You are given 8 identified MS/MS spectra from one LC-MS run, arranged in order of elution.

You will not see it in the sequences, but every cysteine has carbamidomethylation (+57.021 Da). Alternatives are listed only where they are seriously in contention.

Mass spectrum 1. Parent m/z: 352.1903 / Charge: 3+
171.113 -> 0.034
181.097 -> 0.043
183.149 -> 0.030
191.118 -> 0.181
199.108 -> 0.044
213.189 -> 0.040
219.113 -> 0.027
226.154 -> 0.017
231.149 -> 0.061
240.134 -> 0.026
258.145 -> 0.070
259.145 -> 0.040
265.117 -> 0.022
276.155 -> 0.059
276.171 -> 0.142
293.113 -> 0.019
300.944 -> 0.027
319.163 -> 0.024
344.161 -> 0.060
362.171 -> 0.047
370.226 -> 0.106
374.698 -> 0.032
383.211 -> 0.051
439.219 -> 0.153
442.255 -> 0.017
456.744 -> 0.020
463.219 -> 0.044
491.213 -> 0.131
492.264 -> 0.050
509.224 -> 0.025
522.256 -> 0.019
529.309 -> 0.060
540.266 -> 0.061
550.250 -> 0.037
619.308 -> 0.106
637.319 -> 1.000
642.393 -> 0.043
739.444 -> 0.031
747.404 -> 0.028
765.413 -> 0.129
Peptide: AAFKPTYEK
Certainty: very strong, 99%
Molecular formula: C50H75N11O14
Monoisotopic mass: 1053.5495 Da
Peak identities:
171.113 -> 0.034 [PT-CO internal]
181.097 -> 0.043 [PT-H2O internal]
183.149 -> 0.030 [?]
191.118 -> 0.181 [AF-CO internal]
199.108 -> 0.044 [PT internal]
213.189 -> 0.040 [?]
219.113 -> 0.027 [AF internal]
226.154 -> 0.017 [KP internal]
231.149 -> 0.061 [?]
240.134 -> 0.026 [?]
258.145 -> 0.070 [y2-H2O+]
259.145 -> 0.040 [?]
265.117 -> 0.022 [TY internal]
276.155 -> 0.059 [y2+]
276.171 -> 0.142 [FK internal]
293.113 -> 0.019 [YE internal]
300.944 -> 0.027 [?]
319.163 -> 0.024 [y5++]
344.161 -> 0.060 [PTY-H2O internal]
362.171 -> 0.047 [PTY internal]
370.226 -> 0.106 [?]
374.698 -> 0.032 [y6-NH3++]
383.211 -> 0.051 [y6++]
439.219 -> 0.153 [y3+]
442.255 -> 0.017 [?]
456.744 -> 0.020 [y7++]
463.219 -> 0.044 [?]
491.213 -> 0.131 [PTYE internal]
492.264 -> 0.050 [y8++]
509.224 -> 0.025 [?]
522.256 -> 0.019 [y4-H2O+]
529.309 -> 0.060 [?]
540.266 -> 0.061 [y4+]
550.250 -> 0.037 [?]
619.308 -> 0.106 [y5-H2O+]
637.319 -> 1.000 [y5+]
642.393 -> 0.043 [?]
739.444 -> 0.031 [?]
747.404 -> 0.028 [y6-H2O+]
765.413 -> 0.129 [y6+]

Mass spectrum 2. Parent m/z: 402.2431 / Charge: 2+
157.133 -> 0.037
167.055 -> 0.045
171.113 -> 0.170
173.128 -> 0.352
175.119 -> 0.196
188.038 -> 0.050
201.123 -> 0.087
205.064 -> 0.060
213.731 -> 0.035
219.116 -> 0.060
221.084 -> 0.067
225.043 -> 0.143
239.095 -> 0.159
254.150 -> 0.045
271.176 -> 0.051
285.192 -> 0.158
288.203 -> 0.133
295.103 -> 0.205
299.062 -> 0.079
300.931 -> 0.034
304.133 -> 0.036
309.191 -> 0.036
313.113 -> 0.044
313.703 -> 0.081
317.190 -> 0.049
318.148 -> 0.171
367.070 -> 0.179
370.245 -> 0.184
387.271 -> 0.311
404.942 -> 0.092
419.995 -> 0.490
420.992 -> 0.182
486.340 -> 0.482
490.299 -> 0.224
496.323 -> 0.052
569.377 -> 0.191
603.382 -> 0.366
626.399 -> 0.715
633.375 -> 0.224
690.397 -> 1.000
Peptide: IGM[Oxidation]VVIR
Certainty: very strong, 99%
Molecular formula: C35H66N10O9S
Monoisotopic mass: 802.4735 Da
Peak identities:
157.133 -> 0.037 [?]
167.055 -> 0.045 [?]
171.113 -> 0.170 [b2+]
173.128 -> 0.352 [?]
175.119 -> 0.196 [y1+]
188.038 -> 0.050 [?]
201.123 -> 0.087 [?]
205.064 -> 0.060 [GM[Oxidation] internal]
213.731 -> 0.035 [?]
219.116 -> 0.060 [?]
221.084 -> 0.067 [?]
225.043 -> 0.143 [?]
239.095 -> 0.159 [?]
254.150 -> 0.045 [b3-CH4SO+]
271.176 -> 0.051 [y2-NH3+]
285.192 -> 0.158 [y5-CH4SO++]
288.203 -> 0.133 [y2+]
295.103 -> 0.205 [?]
299.062 -> 0.079 [?]
300.931 -> 0.034 [?]
304.133 -> 0.036 [GM[Oxidation]V internal]
309.191 -> 0.036 [?]
313.113 -> 0.044 [?]
313.703 -> 0.081 [?]
317.190 -> 0.049 [y5++]
318.148 -> 0.171 [b3+]
367.070 -> 0.179 [?]
370.245 -> 0.184 [y3-NH3+]
387.271 -> 0.311 [y3+]
404.942 -> 0.092 [?]
419.995 -> 0.490 [?]
420.992 -> 0.182 [?]
486.340 -> 0.482 [y4+]
490.299 -> 0.224 [?]
496.323 -> 0.052 [?]
569.377 -> 0.191 [y5-CH4SO+]
603.382 -> 0.366 [?]
626.399 -> 0.715 [y6-CH4SO+]
633.375 -> 0.224 [y5+]
690.397 -> 1.000 [y6+]

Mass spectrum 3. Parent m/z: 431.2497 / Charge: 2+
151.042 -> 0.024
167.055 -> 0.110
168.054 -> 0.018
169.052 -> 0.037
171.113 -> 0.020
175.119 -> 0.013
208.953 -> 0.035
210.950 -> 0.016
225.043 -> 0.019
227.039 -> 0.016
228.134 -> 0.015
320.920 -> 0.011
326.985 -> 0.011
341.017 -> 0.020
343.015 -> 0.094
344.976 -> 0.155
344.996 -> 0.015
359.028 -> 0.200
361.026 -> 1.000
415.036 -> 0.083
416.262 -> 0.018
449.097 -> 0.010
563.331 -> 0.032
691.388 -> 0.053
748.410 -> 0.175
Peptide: IGGAFLQR
Certainty: strong, 90%
Molecular formula: C39H64N12O10
Monoisotopic mass: 860.4868 Da
Peak identities:
151.042 -> 0.024 [?]
167.055 -> 0.110 [?]
168.054 -> 0.018 [?]
169.052 -> 0.037 [?]
171.113 -> 0.020 [b2+]
175.119 -> 0.013 [y1+]
208.953 -> 0.035 [?]
210.950 -> 0.016 [?]
225.043 -> 0.019 [?]
227.039 -> 0.016 [?]
228.134 -> 0.015 [b3+]
320.920 -> 0.011 [?]
326.985 -> 0.011 [?]
341.017 -> 0.020 [?]
343.015 -> 0.094 [?]
344.976 -> 0.155 [?]
344.996 -> 0.015 [?]
359.028 -> 0.200 [?]
361.026 -> 1.000 [?]
415.036 -> 0.083 [?]
416.262 -> 0.018 [y3+]
449.097 -> 0.010 [?]
563.331 -> 0.032 [y4+]
691.388 -> 0.053 [y6+]
748.410 -> 0.175 [y7+]

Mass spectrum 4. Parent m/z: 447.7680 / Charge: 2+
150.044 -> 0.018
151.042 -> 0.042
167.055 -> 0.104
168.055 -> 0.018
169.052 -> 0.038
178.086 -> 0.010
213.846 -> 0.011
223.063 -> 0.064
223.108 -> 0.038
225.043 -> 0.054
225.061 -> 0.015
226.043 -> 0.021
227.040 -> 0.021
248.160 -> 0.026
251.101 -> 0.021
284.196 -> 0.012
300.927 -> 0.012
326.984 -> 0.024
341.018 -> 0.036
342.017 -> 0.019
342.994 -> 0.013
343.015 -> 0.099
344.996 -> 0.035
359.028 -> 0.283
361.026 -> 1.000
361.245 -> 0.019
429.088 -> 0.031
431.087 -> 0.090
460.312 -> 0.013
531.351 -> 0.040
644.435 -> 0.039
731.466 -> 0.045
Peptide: YSIAVITK
Certainty: strong, 90%
Molecular formula: C42H71N9O12
Monoisotopic mass: 893.5222 Da
Peak identities:
150.044 -> 0.018 [?]
151.042 -> 0.042 [?]
167.055 -> 0.104 [?]
168.055 -> 0.018 [?]
169.052 -> 0.038 [?]
178.086 -> 0.010 [?]
213.846 -> 0.011 [?]
223.063 -> 0.064 [?]
223.108 -> 0.038 [a2+]
225.043 -> 0.054 [?]
225.061 -> 0.015 [?]
226.043 -> 0.021 [?]
227.040 -> 0.021 [?]
248.160 -> 0.026 [y2+]
251.101 -> 0.021 [b2+]
284.196 -> 0.012 [?]
300.927 -> 0.012 [?]
326.984 -> 0.024 [?]
341.018 -> 0.036 [?]
342.017 -> 0.019 [?]
342.994 -> 0.013 [?]
343.015 -> 0.099 [?]
344.996 -> 0.035 [?]
359.028 -> 0.283 [?]
361.026 -> 1.000 [?]
361.245 -> 0.019 [y3+]
429.088 -> 0.031 [?]
431.087 -> 0.090 [?]
460.312 -> 0.013 [y4+]
531.351 -> 0.040 [y5+]
644.435 -> 0.039 [y6+]
731.466 -> 0.045 [y7+]

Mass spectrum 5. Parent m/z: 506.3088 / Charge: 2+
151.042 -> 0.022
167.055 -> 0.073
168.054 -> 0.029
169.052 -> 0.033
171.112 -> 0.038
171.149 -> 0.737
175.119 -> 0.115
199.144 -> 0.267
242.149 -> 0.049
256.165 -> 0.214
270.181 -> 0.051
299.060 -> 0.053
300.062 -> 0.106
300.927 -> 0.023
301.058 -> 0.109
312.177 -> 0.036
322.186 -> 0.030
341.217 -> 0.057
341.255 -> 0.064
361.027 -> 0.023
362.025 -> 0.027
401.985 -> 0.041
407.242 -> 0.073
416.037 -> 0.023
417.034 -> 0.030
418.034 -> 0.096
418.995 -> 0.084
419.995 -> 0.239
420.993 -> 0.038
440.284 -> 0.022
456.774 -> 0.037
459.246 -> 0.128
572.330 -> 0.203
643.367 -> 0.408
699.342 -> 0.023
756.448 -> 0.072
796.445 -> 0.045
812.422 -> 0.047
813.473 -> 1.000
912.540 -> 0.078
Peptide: VVGLAIFHR
Certainty: very strong, 99%
Molecular formula: C48H78N14O10
Monoisotopic mass: 1010.6025 Da
Peak identities:
151.042 -> 0.022 [?]
167.055 -> 0.073 [?]
168.054 -> 0.029 [?]
169.052 -> 0.033 [?]
171.112 -> 0.038 [GL internal]
171.149 -> 0.737 [a2+]
175.119 -> 0.115 [y1+]
199.144 -> 0.267 [b2+]
242.149 -> 0.049 [GLA internal]
256.165 -> 0.214 [b3+]
270.181 -> 0.051 [VGL internal]
299.060 -> 0.053 [?]
300.062 -> 0.106 [?]
300.927 -> 0.023 [?]
301.058 -> 0.109 [?]
312.177 -> 0.036 [y2+]
322.186 -> 0.030 [y5++]
341.217 -> 0.057 [VGLA internal]
341.255 -> 0.064 [?]
361.027 -> 0.023 [?]
362.025 -> 0.027 [?]
401.985 -> 0.041 [?]
407.242 -> 0.073 [y7++]
416.037 -> 0.023 [?]
417.034 -> 0.030 [?]
418.034 -> 0.096 [?]
418.995 -> 0.084 [?]
419.995 -> 0.239 [?]
420.993 -> 0.038 [?]
440.284 -> 0.022 [b5+]
456.774 -> 0.037 [y8++]
459.246 -> 0.128 [y3+]
572.330 -> 0.203 [y4+]
643.367 -> 0.408 [y5+]
699.342 -> 0.023 [?]
756.448 -> 0.072 [y6+]
796.445 -> 0.045 [y7-NH3+]
812.422 -> 0.047 [?]
813.473 -> 1.000 [y7+]
912.540 -> 0.078 [y8+]

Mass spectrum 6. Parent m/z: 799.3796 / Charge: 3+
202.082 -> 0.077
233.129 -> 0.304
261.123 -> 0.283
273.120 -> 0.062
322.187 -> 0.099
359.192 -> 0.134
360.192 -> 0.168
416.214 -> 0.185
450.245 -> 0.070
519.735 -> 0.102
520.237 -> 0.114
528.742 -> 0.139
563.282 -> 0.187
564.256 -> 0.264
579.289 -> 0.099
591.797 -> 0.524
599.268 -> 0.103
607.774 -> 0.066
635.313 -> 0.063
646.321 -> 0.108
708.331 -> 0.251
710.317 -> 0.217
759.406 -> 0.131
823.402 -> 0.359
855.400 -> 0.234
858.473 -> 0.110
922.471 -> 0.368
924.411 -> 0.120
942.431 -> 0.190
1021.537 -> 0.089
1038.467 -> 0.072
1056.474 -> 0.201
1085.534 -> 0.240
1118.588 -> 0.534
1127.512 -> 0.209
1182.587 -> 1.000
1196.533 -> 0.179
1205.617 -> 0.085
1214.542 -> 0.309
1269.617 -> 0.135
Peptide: ALHQEEFSNASPYVIM[Oxidation]FGPDK
Certainty: very strong, 99%
Molecular formula: C108H158N26O34S
Monoisotopic mass: 2395.1154 Da
Peak identities:
202.082 -> 0.077 [SN internal]
233.129 -> 0.304 [PY-CO internal]
261.123 -> 0.283 [PY internal]
273.120 -> 0.062 [SNA internal]
322.187 -> 0.099 [b3+]
359.192 -> 0.134 [y3+]
360.192 -> 0.168 [PYV internal]
416.214 -> 0.185 [y4+]
450.245 -> 0.070 [b4+]
519.735 -> 0.102 [b9-H2O++]
520.237 -> 0.114 [b9-H2O++ iso1]
528.742 -> 0.139 [b9++]
563.282 -> 0.187 [y5+]
564.256 -> 0.264 [b10++]
579.289 -> 0.099 [b5+]
591.797 -> 0.524 [y10++]
599.268 -> 0.103 [b11-NH3++]
607.774 -> 0.066 [b11++]
635.313 -> 0.063 [y11++]
646.321 -> 0.108 [y6-CH4SO+]
708.331 -> 0.251 [b6+]
710.317 -> 0.217 [y6+]
759.406 -> 0.131 [y7-CH4SO+]
823.402 -> 0.359 [y7+]
855.400 -> 0.234 [b7+]
858.473 -> 0.110 [y8-CH4SO+]
922.471 -> 0.368 [y8+]
924.411 -> 0.120 [?]
942.431 -> 0.190 [b8+]
1021.537 -> 0.089 [y9-CH4SO+]
1038.467 -> 0.072 [b9-H2O+]
1056.474 -> 0.201 [b9+]
1085.534 -> 0.240 [y9+]
1118.588 -> 0.534 [y10-CH4SO+]
1127.512 -> 0.209 [b10+]
1182.587 -> 1.000 [y10+]
1196.533 -> 0.179 [b11-H2O+]
1205.617 -> 0.085 [y11-CH4SO+]
1214.542 -> 0.309 [b11+]
1269.617 -> 0.135 [y11+]

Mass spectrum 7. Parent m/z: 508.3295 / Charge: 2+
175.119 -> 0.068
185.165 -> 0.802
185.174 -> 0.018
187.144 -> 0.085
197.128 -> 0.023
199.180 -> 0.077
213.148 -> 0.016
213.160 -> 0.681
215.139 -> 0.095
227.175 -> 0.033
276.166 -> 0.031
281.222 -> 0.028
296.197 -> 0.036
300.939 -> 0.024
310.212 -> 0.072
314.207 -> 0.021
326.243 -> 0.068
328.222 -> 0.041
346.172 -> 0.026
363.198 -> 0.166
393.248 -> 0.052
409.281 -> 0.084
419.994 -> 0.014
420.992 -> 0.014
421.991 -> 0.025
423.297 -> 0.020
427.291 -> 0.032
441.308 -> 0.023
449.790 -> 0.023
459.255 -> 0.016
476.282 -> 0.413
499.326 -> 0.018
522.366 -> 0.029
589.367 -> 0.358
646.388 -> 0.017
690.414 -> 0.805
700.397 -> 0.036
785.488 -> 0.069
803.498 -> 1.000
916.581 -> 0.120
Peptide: VLLTIISTR
Certainty: very strong, 99%
Molecular formula: C46H86N12O13
Monoisotopic mass: 1014.6437 Da
Peak identities:
175.119 -> 0.068 [y1+]
185.165 -> 0.802 [a2+]
185.174 -> 0.018 [?]
187.144 -> 0.085 [LT-CO internal]
197.128 -> 0.023 [LT-H2O internal]
199.180 -> 0.077 [LL-CO internal]
213.148 -> 0.016 [?]
213.160 -> 0.681 [b2+]
215.139 -> 0.095 [LT internal]
227.175 -> 0.033 [LL internal]
276.166 -> 0.031 [y2+]
281.222 -> 0.028 [?]
296.197 -> 0.036 [IIS-H2O internal]
300.939 -> 0.024 [?]
310.212 -> 0.072 [LLT-H2O internal]
314.207 -> 0.021 [IIS internal]
326.243 -> 0.068 [b3+]
328.222 -> 0.041 [LLT internal]
346.172 -> 0.026 [y3-NH3+]
363.198 -> 0.166 [y3+]
393.248 -> 0.052 [y7-H2O++]
409.281 -> 0.084 [b4-H2O+]
419.994 -> 0.014 [?]
420.992 -> 0.014 [?]
421.991 -> 0.025 [?]
423.297 -> 0.020 [?]
427.291 -> 0.032 [b4+]
441.308 -> 0.023 [LLTI internal]
449.790 -> 0.023 [y8-H2O++]
459.255 -> 0.016 [y4-NH3+]
476.282 -> 0.413 [y4+]
499.326 -> 0.018 [p-H2O++]
522.366 -> 0.029 [b5-H2O+]
589.367 -> 0.358 [y5+]
646.388 -> 0.017 [?]
690.414 -> 0.805 [y6+]
700.397 -> 0.036 [?]
785.488 -> 0.069 [y7-H2O+]
803.498 -> 1.000 [y7+]
916.581 -> 0.120 [y8+]

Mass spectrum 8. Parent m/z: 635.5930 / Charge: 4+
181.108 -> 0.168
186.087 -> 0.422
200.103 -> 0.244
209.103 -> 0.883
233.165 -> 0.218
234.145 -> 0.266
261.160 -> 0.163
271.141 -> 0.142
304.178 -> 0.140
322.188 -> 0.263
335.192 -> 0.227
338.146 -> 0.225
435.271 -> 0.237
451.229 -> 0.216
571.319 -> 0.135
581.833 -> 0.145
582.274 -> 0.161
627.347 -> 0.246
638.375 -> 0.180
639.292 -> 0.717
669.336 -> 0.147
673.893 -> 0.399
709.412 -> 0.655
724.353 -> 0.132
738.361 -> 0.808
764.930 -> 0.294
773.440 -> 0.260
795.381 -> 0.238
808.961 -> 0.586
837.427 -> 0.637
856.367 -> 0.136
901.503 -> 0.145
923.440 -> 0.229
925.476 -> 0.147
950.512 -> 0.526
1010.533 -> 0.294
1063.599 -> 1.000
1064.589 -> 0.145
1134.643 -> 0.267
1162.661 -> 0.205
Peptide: AHELMGVGQAQAALVLLHEHVTSK
Certainty: very strong, 99%
Molecular formula: C111H183N33O33S
Monoisotopic mass: 2538.3377 Da
Peak identities:
181.108 -> 0.168 [a2+]
186.087 -> 0.422 [GQ internal]
200.103 -> 0.244 [QA internal]
209.103 -> 0.883 [b2+]
233.165 -> 0.218 [?]
234.145 -> 0.266 [y2+]
261.160 -> 0.163 [?]
271.141 -> 0.142 [AQA internal]
304.178 -> 0.140 [?]
322.188 -> 0.263 [?]
335.192 -> 0.227 [y3+]
338.146 -> 0.225 [b3+]
435.271 -> 0.237 [?]
451.229 -> 0.216 [b4+]
571.319 -> 0.135 [y5+]
581.833 -> 0.145 [y10++]
582.274 -> 0.161 [b5+]
627.347 -> 0.246 [?]
638.375 -> 0.180 [y11++]
639.292 -> 0.717 [b6+]
669.336 -> 0.147 [?]
673.893 -> 0.399 [y12++]
709.412 -> 0.655 [y13++]
724.353 -> 0.132 [?]
738.361 -> 0.808 [b7+]
764.930 -> 0.294 [y14-NH3++]
773.440 -> 0.260 [y14++]
795.381 -> 0.238 [b8+]
808.961 -> 0.586 [y15++]
837.427 -> 0.637 [y7+]
856.367 -> 0.136 [?]
901.503 -> 0.145 [y17++]
923.440 -> 0.229 [b9+]
925.476 -> 0.147 [?]
950.512 -> 0.526 [y8+]
1010.533 -> 0.294 [?]
1063.599 -> 1.000 [y9+]
1064.589 -> 0.145 [?]
1134.643 -> 0.267 [?]
1162.661 -> 0.205 [y10+]
Likely also present: HALIIFDDLSK (2+), giving 322.188 [b3+] | 435.271 [b4+] | 724.353 [y6+] | 925.476 [b8+] | 1134.643 [y10+]

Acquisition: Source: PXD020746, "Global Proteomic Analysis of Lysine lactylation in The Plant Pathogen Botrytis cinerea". Mycelia grown in YEPD, lysed in urea buffer, TCA/acetone precipitated, trypsin digested, high-pH reverse-phase fractionated, anti-lactyllysine immunoaffinity enriched; nanoLC C18 reversed-phase, Q Exactive Orbitrap data-dependent MS/MS. Recorded for this sample: organism: Botrytis cinerea; strain: B05.10; material: mycelium; genotype: wild type; medium: YEPD; extract: anti-lactyllysine enriched tryptic peptides. Enzyme used for proteolysis: trypsin. Peptides were fragmented with HCD and the spectra were recorded on Q Exactive HF.